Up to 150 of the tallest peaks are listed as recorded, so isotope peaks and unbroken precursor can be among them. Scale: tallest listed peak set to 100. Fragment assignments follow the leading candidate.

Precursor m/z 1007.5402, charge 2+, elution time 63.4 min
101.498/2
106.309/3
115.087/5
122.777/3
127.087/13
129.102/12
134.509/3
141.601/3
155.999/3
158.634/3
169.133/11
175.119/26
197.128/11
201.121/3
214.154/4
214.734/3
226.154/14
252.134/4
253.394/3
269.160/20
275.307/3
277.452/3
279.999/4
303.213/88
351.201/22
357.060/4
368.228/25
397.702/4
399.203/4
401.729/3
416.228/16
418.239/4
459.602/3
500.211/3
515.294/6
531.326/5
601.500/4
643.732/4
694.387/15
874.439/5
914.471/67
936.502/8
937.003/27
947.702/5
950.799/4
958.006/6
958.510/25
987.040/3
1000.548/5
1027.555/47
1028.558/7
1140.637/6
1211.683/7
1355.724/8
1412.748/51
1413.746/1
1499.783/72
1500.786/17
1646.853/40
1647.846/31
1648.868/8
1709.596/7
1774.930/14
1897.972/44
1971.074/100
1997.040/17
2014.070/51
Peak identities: y1 +R at 175.119; y2 +K at 303.213; y3 +D at 418.239; y4 +L at 531.326; y5 +Y at 694.387; y7 +GY at 914.471; y8 +I at 1027.555; y9 +I at 1140.637; y10 +A at 1211.683; y12 +GS at 1355.724; y13 +G at 1412.748; y14 +S at 1499.783; y15 +F at 1646.853; y17^2+ +PK(carb) at 958.006; b2 +VP at 197.128; b3 +K(carb) at 368.228; b4 +F at 515.294; b9 at 874.439; y17-17 at 1897.972; b3-17 at 351.201; a2 at 169.133; parent at 2014.070; PK(carb) internal at 269.160; PK(carb)F internal at 416.228; y8 13C at 1028.558; y13 13C at 1413.746; y14 13C at 1500.786; y15 13C at 1647.846
Interpretation: VPK(carb)FSGGSAIIGYYLDKR (confidence 90%)
Modified residues: carbamylation on K3; Formula: C93H144N24O26; Calculated mass: 2013.0684 Da; Precursor error: -1.2 ppm; Intensity explained: 67%; Protein's organism: Mus musculus; Precursor neutral mass: 2013.066 Da; Order not fixed by the main ion series: G7-S8, G12-Y13

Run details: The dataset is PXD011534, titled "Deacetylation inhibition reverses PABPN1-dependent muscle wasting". Source organism: Mus musculus. The study asks how reduced PABPN1 levels cause muscle wasting by comparing proteome and acetylome of mouse muscles expressing shRNA against PABPN1 with control muscles. Acetylated peptides were enriched with anti-acetyl-lysine beads and analysed alongside total proteomes. Recorded for this sample: genotype: PABPN1 knockdown (shRNA); extract: acetyl-lysine peptide enrichment. Digestion of the proteins employed trypsin. Acquired on Q Exactive.